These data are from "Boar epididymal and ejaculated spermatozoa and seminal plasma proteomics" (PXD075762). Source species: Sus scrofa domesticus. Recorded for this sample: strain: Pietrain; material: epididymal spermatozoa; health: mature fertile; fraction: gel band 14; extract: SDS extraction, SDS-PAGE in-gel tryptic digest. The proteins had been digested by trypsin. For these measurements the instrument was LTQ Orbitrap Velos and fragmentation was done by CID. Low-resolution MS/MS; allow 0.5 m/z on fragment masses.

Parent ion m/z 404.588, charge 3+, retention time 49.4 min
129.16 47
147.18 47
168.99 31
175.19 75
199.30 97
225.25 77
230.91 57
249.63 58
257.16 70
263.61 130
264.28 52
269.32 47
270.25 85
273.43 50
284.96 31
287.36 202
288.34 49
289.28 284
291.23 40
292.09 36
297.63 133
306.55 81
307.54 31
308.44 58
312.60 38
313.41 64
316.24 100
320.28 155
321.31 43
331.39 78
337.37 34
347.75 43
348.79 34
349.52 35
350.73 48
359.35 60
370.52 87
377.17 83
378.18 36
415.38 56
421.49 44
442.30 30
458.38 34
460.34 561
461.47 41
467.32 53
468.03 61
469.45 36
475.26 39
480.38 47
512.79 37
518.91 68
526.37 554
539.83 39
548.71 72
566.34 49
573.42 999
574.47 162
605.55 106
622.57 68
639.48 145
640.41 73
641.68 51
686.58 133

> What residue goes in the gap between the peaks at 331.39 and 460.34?
The match is glutamate (E): gap 128.95, residue mass 129.04.

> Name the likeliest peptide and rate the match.
- RLQQLIEALK (secure)

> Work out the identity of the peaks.
y1 147.18
b4^2+ 263.61
b2 270.25
y5^2+ 287.36
b5^2+ 320.28
y3 331.39
b6^2+ 377.17
y4-H2O 442.30
y4 460.34
y4 isotope 461.47
b4 526.37
y5 573.42
y5 isotope 574.47
b5 639.48
b5 isotope 640.41
y6 686.58

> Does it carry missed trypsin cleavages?
1 altogether: after R1.

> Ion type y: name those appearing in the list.
y1, y3, y4, y5 and y6.